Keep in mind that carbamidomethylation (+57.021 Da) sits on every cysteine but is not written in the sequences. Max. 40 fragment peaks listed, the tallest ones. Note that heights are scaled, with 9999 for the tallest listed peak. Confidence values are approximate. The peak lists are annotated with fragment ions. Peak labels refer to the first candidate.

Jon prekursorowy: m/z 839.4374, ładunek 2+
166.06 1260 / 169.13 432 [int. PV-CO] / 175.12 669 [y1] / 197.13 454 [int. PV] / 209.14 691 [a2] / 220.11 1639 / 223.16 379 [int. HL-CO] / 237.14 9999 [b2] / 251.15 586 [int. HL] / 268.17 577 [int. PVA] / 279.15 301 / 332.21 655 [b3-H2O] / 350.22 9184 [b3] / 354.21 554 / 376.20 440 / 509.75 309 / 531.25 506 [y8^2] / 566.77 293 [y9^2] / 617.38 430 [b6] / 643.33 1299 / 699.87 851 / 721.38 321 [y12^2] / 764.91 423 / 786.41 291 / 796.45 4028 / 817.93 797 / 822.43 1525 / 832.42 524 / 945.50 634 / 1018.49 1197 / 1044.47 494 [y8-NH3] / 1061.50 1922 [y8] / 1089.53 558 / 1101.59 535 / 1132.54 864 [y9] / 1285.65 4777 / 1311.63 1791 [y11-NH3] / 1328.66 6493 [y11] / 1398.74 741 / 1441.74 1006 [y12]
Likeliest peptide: VHLPVAPK[Carbamyl]CNIACR
Posterior probability: 35%
Alternative assignments: other 65%
Neutral mass: 1676.860 Da

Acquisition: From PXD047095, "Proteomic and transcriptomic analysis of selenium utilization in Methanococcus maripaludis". Organism of origin: Methanococcus maripaludis. Experimental condition: strain: JJ (DSM 2067); genome: CP026606; material: cells; medium: McSe medium. Cleavage enzyme: trypsin. How were the spectra acquired? On Q Exactive, using HCD.